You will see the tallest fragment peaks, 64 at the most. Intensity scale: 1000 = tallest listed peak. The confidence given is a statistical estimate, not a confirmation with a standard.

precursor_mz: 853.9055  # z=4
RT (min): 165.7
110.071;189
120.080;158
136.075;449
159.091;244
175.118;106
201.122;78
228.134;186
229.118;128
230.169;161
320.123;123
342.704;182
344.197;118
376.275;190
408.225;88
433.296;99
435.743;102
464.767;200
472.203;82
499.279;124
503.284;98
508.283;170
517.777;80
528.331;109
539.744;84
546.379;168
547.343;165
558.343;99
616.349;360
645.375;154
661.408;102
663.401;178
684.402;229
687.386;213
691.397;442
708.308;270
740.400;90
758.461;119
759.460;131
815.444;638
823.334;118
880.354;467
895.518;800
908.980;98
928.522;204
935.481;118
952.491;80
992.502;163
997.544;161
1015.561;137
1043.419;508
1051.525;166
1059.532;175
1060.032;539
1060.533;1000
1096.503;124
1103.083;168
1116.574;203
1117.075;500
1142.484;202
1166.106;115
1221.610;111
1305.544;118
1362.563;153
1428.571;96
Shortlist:
#1 [TMT6plex]-ALSDAQISYSVVEQAC[Carbamidomethyl]VGYVYGDSTC[Carbamidomethyl]GQR | 90%
Modifications: a TMT 6/10/11-plex tag on the N-terminus, carbamidomethylation on C16 and carbamidomethylation on C26
Error: +0.4 ppm
Intensity explained: 32%
From protein: Sterol carrier protein 2 (SCP2, A0ABI7ZBT2)
Position in protein: 60-88
Organism: Felis catus
Precursor neutral mass: 3411.593 Da
Interpreted peaks:
815.444 b6
1043.419 y9
880.354 y8
136.075 Y immonium
616.349 b4
708.308 y6
687.386 b5
928.522 b7
1142.484 y10
997.544 b8-H2O
230.169 tag ion
1362.563 y12
1015.561 b8
823.334 y7
1305.544 y11
175.118 y1

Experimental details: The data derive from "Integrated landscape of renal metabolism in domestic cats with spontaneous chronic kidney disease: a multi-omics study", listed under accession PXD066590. The sample was taken from Felis catus. Cleaved with trypsin. The instrument in this experiment was Orbitrap Fusion Lumos.